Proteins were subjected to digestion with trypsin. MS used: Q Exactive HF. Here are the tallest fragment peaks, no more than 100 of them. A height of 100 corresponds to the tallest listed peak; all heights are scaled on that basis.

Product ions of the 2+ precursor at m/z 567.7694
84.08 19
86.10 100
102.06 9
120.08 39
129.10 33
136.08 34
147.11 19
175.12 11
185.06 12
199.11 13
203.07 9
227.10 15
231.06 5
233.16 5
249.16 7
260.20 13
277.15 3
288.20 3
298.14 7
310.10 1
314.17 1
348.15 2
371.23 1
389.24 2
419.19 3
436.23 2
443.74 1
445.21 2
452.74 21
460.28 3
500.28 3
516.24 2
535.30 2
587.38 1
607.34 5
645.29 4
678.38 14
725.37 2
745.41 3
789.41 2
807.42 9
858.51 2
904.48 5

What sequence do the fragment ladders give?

The precursor sits at m/z 567.7694 with charge 2+, so the neutral mass is 1133.524 Da.

The y series goes from the C-terminus, and its starting value is water plus a proton (19.018):
y1 147.11: +128.09 = K
y2 260.20: +113.09 = L/I
y3 389.24: +129.04 = E
y4 460.28: +71.04 = A
y5 607.34: +147.06 = F
y6 678.38: +71.04 = A
y7 807.42: +129.04 = E
y8 904.48: +97.06 = P
Delta (MH+ - last y): 230.05 = maybe D + D

Reading, N- to C-terminus: <230.05>PEAFAELK (unresolved stretches are given as masses). Any L could be I.

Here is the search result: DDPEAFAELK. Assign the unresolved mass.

230.05 Da is DD, whose residues add up to 230.054.
Its calculated mass is 1133.524 Da, and the precursor gives 1133.524.

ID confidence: 0.99
Fragment matches: immonium L/I at 86.10 | immonium F at 120.08 | y1-H2O at 129.10 | y8++ at 452.74 | immonium K-NH3 at 84.08 | y1 at 147.11 | internal PE at 227.10 | y6 at 678.38 | internal PE-CO at 199.11 | y2 at 260.20 | y7 at 807.42 | a2 at 203.07 | immonium E at 102.06 | internal PEA at 298.14 | y8 at 904.48 | y5 at 607.34 | b2 at 231.06 | internal PEAFAE at 645.29 | internal EAFA at 419.19 | y4 at 460.28 | internal EAF at 348.15 | y7-H2O at 789.41 | internal PEAFA at 516.24 | internal PEAF at 445.21 | y3 at 389.24 | y3-H2O at 371.23 | y8-H2O++ at 443.74 | b3-H2O at 310.10 | internal AEL at 314.17